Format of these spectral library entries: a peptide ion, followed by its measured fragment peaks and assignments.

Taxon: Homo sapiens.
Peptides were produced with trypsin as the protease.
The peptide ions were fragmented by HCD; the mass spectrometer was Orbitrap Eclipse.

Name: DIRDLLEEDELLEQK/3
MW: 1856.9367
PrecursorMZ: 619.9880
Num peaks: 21
120.080 184
147.112 188 y1
197.052 148
211.503 138
229.018 999
229.050 437
243.135 162 internal LE
258.142 230 y2-NH3
275.171 243 y2
386.204 371 y3-H2O
500.248 391 b4
517.297 483 y4
613.213 180
613.326 833 b5
630.378 420 y5
693.320 200
726.413 652 b6
855.455 542 b7
1099.538 256 b9
1219.679 189
1228.580 170 b10
Match probability: 99%

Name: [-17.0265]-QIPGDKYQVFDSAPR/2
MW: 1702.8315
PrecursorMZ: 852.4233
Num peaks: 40
129.102 218
133.043 143
175.118 43 y1
229.015 66
229.044 49
270.108 221 internal PGD
272.171 61 y2
398.203 309 internal PGDK
430.240 301 y4
543.259 58
545.266 82 y5
561.263 94 internal PGDKY
605.812 147 y10++
663.327 58 y11++
689.325 93 internal PGDKYQ
691.835 49 y12++
692.335 365 y6
731.360 78 y13-H2O++
731.851 82 y13-NH3++
740.363 999 y13++
740.526 55
741.382 45
767.379 45
785.375 61 b7
788.397 138 y14-NH3++
791.407 208 y7
843.424 60 precursor-H2O++
843.924 78 precursor-H2O++ 13C
845.960 46
902.438 56 y8-NH3
919.462 334 y8
1050.490 57
1072.539 73
1082.526 479 y9
1210.611 79 y10
1211.641 44
1274.596 47 b11
1382.673 83 y12
1383.644 44
1479.693 45
Match probability: 99%

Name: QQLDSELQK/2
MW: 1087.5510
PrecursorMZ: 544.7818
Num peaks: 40
129.066 209
129.102 465 y1-H2O
130.086 181 y1-NH3
147.112 308 y1
173.128 929
183.148 112
185.165 313
201.123 342
212.103 151
213.160 219
229.031 253
239.115 123 b2-H2O
240.098 264 b2-NH3
242.149 100
257.163 115
258.144 152 y2-NH3
270.145 139
275.172 183 y2
332.230 128
388.259 181 y3
447.256 115
467.223 109 b4-H2O
527.267 120
535.778 483 precursor-H2O++
558.275 342
560.346 112
604.328 379 y5
607.804 123
619.316 320
664.837 120
683.299 268 b6-H2O
688.402 161
705.360 145
719.359 487 y6
729.353 95
732.395 163
796.387 175 b7-H2O
832.435 413 y7
875.454 312
888.514 999
Match probability: 99%

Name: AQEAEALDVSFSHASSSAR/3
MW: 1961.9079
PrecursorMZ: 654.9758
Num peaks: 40
120.081 208 imm(F)
173.093 153 internal EA-CO
175.119 160 y1
183.077 620 b2-NH3
183.112 153
200.103 834 b2
200.139 199
201.086 259 internal EA
229.030 413
251.150 216
272.124 134 internal AEA
284.124 138
312.118 292 b3-NH3
329.146 292 b3
330.129 182 internal EAE
383.158 176 b4-NH3
475.226 140 y9++
507.249 183 y5
518.742 216 y10++
558.288 180
568.271 171 y11++
568.782 211
578.290 265 y6
625.793 333 y12++
682.337 214 y13++
682.833 334 y13++ 13C
715.347 343 y7
717.852 351 y14++
750.341 164
782.369 173 y15++
782.874 218 y15++ 13C
802.379 413 y8
817.902 217 y16++
882.902 181
904.475 201
949.451 382 y9
1036.476 999 y10
1135.552 284 y11
1250.566 513 y12
1363.665 257 y13
Match probability: 99%

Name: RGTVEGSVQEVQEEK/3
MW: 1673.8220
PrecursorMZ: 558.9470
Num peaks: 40
129.102 93 y1-H2O
133.060 75
147.113 117 y1
173.128 275 internal TV-CO
201.123 118 internal TV
228.135 122 internal VQ
229.040 82
258.108 128 internal QE
258.145 102 y2-H2O
272.148 82 b5++
276.155 109 y2
335.170 90 b7-H2O++
357.176 99 internal VQE
370.706 116
387.192 128 y3-H2O
404.940 145
405.198 160 y3
414.245 286 b4
436.211 225 y7-H2O++
437.251 77
515.248 90 y4-H2O
516.225 142 y4-NH3
533.255 230 y4
543.289 240 b5
600.309 403 b6
632.326 378 y5
659.343 244 a7
669.330 788 b7-H2O
687.341 999 b7
743.357 125 y6-H2O
758.414 356 a8
761.366 531 y6
784.399 117
786.408 401 b8
871.421 108 y7-H2O
872.399 402 y7-NH3
889.424 480 y7
898.448 139
914.472 80 b9
1043.513 120 b10
Match probability: 99%